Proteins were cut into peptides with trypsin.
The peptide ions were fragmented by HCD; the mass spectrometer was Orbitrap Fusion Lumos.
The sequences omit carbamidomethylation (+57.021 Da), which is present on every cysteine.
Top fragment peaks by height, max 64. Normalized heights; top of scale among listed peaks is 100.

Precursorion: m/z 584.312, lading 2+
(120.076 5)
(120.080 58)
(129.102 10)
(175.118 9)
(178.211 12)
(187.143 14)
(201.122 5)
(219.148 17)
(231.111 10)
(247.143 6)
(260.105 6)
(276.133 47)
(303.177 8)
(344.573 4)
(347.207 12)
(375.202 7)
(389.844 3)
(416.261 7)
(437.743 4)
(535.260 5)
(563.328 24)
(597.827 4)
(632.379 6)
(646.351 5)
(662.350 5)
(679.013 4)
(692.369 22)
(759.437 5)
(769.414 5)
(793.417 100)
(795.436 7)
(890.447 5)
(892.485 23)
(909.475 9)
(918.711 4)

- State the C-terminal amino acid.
  Arginine, written R.

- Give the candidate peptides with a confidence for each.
  AGFVTEFLQR - 99%

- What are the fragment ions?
  120.080 (imm(F)), 175.118 (y1), 201.122 (VT internal), 219.148 (FV-CO internal), 247.143 (FV internal), 276.133 (b3), 303.177 (y2), 347.207 (a4), 375.202 (b4), 416.261 (y3), 437.743 (y7-H2O++), 563.328 (y4), 692.369 (y5), 793.417 (y6), 892.485 (y7)

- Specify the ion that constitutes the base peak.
  The peak at m/z 793.417 belongs to y6, i.e. the last 6 residues (TEFLQR), charge 1+.

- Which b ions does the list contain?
  b3 and b4.